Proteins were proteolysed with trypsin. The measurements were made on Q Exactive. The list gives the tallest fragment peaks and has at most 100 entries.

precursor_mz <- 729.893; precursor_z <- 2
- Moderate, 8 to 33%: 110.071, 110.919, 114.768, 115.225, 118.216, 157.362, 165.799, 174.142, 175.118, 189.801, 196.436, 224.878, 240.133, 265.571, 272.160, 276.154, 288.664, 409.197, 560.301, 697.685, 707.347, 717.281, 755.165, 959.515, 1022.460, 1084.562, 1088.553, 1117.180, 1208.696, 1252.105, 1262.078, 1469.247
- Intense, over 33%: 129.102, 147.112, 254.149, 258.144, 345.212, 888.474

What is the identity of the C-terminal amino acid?
It is lysine (K).

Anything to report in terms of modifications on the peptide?
None to report.

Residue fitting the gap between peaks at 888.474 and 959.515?
Here the gap is 71.041, a match for alanine (A) with its residue mass of 71.037.

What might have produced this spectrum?
KELEAGGLTGGAVEK [99%]

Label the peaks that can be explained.
y1-H2O = 129.10, y1 = 147.11, b2-H2O = 240.13, internal GLT-H2O = 254.15, b2 = 258.14, internal GLT = 272.16, y2 = 276.15, y6 = 560.30, y10 = 888.47, y11 = 959.52, b12 = 1084.56, y12 = 1088.55